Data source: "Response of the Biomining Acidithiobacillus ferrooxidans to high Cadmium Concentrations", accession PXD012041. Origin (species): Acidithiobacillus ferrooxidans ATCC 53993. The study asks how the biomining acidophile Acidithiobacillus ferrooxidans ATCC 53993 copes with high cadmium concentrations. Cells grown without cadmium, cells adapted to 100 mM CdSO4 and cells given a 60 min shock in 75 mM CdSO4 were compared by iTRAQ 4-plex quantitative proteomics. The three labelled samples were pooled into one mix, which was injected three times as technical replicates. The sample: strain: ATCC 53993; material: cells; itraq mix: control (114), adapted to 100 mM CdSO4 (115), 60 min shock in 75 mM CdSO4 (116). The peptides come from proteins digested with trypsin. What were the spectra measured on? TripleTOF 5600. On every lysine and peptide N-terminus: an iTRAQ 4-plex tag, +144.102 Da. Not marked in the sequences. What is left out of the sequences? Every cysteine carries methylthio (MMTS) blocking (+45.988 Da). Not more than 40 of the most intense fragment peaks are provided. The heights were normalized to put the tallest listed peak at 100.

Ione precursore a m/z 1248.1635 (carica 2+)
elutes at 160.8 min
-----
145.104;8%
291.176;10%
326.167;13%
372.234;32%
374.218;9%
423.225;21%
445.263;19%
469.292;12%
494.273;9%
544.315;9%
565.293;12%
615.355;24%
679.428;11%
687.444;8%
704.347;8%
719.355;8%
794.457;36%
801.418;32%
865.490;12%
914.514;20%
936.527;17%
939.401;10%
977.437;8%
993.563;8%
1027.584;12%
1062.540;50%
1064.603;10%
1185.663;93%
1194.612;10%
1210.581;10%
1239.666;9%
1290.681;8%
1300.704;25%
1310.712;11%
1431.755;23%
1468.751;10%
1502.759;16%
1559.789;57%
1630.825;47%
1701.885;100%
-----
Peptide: INPPLDAAGAMDGTLLGEAVAAAGR (0.99)
Mods: only the fixed ones
Molecular formula: C104[13C]3H179N30[15N]O35S
Calculated mass: 2494.2972 Da
Precursor mass error: +6.1 ppm
Explained intensity: 79%
Bond coverage: 16 of 24
Protein match: fructose-bisphosphate aldolase (DN052_00420, A0A2W1K4J9)
Protein positions: 208-232
Taxon: Acidithiobacillus ferrooxidans
Explained peaks:
374.218,y4
544.315,y6
615.355,y7
801.418,y9
914.514,y10
1027.584,y11
1185.663,y13
1300.704,y14
1502.759,y16
1559.789,y17
1630.825,y18
1701.885,y19
1062.540,y23++
372.234,b2
469.292,b3
679.428,b5
794.457,b6
865.490,b7
936.527,b8
993.563,b9
1064.603,b10
1468.751,b14
1239.666,parent-NH3++
423.225,int(PPLD)